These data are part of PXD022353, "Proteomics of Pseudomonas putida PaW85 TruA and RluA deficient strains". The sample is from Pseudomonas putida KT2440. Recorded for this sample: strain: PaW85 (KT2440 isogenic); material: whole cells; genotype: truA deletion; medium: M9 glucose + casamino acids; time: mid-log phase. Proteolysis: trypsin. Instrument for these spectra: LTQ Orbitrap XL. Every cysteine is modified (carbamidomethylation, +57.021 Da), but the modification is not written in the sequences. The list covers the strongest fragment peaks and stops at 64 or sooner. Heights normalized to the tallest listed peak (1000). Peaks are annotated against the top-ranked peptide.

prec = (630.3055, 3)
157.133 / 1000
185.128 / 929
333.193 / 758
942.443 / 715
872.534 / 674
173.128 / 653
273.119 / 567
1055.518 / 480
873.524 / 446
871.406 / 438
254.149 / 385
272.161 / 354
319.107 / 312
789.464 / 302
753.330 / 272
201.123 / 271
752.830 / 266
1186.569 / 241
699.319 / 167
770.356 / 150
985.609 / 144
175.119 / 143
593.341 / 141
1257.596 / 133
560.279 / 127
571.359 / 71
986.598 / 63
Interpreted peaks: y2 +WK 333.193, y5 +HND 699.319, y6 +A 770.356, y7 +T 871.406, y8 +A 942.443, y9 +L 1055.518, y10 +M 1186.569, y11 +A 1257.596, y13²⁺ +SC 752.830, b2 +LA 185.128, b3 +S 272.161, y4-NH3²⁺ 273.119, y6-NH3 753.330, b3-H2O 254.149, a2 157.133, int. SL-CO 173.128, int. SL 201.123, int. SCA 319.107
Sequences that fit:
1. LASLSCAMLATAHNDWK (prob. 0.99)
Modifications: only the fixed ones | Chemical formula: C81H129N23O25S2 | Calculated monoisotopic mass: 1887.8971 Da | Share of listed intensity explained: 79% | Bonds covered: 11 of 16 | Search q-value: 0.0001 | Source protein: Bifunctional protein PutA (putA, Q88D80) | Protein's organism: Pseudomonas putida | Neutral mass: 1887.895 Da | Order not shown by the fragments: L1-A2, S5-C6, H13-D15, W16-K17